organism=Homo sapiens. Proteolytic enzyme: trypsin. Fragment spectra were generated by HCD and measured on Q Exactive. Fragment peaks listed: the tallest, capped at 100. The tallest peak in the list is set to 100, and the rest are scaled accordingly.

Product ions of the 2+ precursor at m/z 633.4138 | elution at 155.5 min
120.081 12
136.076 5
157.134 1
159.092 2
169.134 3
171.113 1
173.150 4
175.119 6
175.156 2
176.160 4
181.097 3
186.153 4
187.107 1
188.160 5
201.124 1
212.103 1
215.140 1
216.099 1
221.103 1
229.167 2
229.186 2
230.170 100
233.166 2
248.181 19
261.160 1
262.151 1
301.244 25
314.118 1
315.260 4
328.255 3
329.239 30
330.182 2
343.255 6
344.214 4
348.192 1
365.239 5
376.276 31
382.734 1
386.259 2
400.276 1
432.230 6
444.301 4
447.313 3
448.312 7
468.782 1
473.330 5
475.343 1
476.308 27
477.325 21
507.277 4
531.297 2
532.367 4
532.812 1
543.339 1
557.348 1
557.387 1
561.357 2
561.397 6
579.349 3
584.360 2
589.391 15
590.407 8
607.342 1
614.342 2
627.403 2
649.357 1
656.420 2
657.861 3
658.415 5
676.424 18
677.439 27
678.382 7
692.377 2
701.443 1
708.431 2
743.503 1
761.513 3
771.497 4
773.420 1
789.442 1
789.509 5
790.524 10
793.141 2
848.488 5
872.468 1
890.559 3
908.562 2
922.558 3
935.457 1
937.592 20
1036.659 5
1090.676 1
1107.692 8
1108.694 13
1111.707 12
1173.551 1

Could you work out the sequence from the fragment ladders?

Taking the precursor at m/z 633.4138 with its charge of 2+, we get a neutral mass of 1264.813 Da.

The y ions, taken from the C-terminus, build up from water plus a proton (19.018):
y1 376.276: +357.258 = K(+229.16)
y2 477.325: +101.049 = T
y3 590.407: +113.082 = L/I
y4 677.439: +87.032 = S
y5 790.524: +113.085 = L/I
y6 937.592: +147.068 = F
MH+ minus the last y ion: 328.23 = V with the terminal +229.16

From a start of one proton (1.007), the b ions read from the N-terminal end:
b1 329.239: +328.232 = V with the terminal +229.16
b2 476.308: +147.069 = F
b3 589.391: +113.083 = L/I
b4 676.424: +87.033 = S
b5 789.509: +113.085 = L/I
b6 890.559: +101.050 = T
Taking water and the last b ion from MH+ leaves 357.25 = K(+229.16)

The peptide that matches is [TMT6plex]-VFISITK[TMT6plex], with a calculated mass of 1264.816 Da. Caveat: nothing in these steps tells L from I.

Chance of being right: 99%
Matched peaks: 230.170 [whole tag] | 376.276 [y1] | 329.239 [b1] | 476.308 [b2] | 677.439 [y4] | 301.244 [a1] | 477.325 [y2] | 937.592 [y6] | 676.424 [b4] | 589.391 [b3] | 120.081 [immonium F] | 790.524 [y5] | 590.407 [y3] | 448.312 [a2] | 561.397 [a3] | 658.415 [b4-H2O] | 789.509 [b5] | 771.497 [b5-H2O] | 890.559 [b6] | 761.513 [a5] | 233.166 [FI-CO internal] | 330.182 [FIS-H2O internal] | 201.124 [IS internal] | 215.140 [IT internal] | 261.160 [FI internal] | 348.192 [FIS internal]